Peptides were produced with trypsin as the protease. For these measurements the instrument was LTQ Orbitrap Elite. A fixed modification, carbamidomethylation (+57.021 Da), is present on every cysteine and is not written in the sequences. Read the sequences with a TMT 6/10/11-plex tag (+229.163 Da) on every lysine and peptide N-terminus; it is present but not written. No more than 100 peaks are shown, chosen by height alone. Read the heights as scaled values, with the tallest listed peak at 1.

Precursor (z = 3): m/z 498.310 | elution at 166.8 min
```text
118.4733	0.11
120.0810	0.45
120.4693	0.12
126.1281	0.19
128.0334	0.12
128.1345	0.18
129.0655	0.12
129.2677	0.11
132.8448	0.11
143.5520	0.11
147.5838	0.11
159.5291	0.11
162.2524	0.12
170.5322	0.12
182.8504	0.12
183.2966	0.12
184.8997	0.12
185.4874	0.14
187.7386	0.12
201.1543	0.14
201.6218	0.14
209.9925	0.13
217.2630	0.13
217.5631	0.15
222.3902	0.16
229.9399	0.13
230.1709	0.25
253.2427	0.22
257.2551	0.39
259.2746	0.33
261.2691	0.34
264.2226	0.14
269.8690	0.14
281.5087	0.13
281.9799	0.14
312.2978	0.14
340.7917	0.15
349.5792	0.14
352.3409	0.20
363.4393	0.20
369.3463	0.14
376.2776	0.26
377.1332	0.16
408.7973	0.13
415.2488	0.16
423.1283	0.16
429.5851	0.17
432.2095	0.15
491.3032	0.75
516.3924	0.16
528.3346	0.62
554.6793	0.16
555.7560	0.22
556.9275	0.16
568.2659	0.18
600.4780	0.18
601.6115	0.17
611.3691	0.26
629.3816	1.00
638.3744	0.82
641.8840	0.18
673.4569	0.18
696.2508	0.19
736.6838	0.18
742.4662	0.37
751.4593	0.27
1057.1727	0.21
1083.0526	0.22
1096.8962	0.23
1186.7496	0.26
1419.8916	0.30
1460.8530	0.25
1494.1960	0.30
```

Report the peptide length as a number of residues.
9 residues in total.

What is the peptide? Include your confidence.
ANLTILFDK - secure

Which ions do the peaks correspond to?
{"376.2776": "y1", "491.3032": "y2", "638.3744": "y3", "751.4593": "y4", "415.2488": "b2", "528.3346": "b3", "629.3816": "b4", "742.4662": "b5", "611.3691": "b4-H2O", "120.0810": "immonium F", "230.1709": "whole tag", "126.1281": "reporter", "128.1345": "reporter"}